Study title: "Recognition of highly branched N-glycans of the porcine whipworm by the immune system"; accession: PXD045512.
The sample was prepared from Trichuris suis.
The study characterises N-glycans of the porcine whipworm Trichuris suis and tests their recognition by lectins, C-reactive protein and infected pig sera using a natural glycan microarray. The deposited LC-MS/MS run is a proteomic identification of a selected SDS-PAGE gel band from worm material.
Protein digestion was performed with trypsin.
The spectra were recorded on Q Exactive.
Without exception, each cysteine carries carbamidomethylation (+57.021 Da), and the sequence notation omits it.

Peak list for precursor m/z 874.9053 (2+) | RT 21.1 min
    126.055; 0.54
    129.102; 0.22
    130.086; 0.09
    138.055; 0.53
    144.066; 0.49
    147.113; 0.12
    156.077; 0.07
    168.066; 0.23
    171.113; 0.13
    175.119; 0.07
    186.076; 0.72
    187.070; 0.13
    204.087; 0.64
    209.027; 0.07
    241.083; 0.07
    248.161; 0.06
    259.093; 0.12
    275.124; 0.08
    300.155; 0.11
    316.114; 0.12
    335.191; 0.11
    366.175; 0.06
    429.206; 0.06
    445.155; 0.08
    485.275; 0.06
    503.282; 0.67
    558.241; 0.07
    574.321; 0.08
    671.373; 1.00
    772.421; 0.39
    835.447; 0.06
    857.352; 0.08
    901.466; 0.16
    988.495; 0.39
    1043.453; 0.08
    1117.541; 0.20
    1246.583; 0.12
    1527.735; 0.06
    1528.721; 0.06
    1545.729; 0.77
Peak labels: 671.373 -> y7+, 1545.729 -> Y0+, 186.076 -> HexNAc-H2O oxonium, 503.282 -> y5+, 204.087 -> HexNAc oxonium, 138.055 -> HexNAc fragment oxonium, 144.066 -> HexNAc fragment oxonium, 988.495 -> y10+, 772.421 -> y8+, 168.066 -> HexNAc-2H2O oxonium, 129.102 -> y1-H2O+, 1117.541 -> y11+, 901.466 -> y9+, 187.070 -> int(GE), 171.113 -> b2+, 259.093 -> int(EE), 1246.583 -> y12+, 316.114 -> int(GEE), 147.113 -> y1+, 300.155 -> b3+, 335.191 -> y3+, 130.086 -> y1-NH3+, 857.352 -> b8-H2O+, 1043.453 -> b10+, 574.321 -> y6+, 445.155 -> int(GEEE), 241.083 -> int(EE-H2O), 558.241 -> b5+, 248.161 -> y2+, 485.275 -> y5-H2O+
Possible sequences: {"LGEEESETPAPASTK and O-linked sugar of composition HexNAc1 (+203.079 Da), position not fixed by the fragments": "probable, 90%"}
Measured neutral mass: 1747.796 Da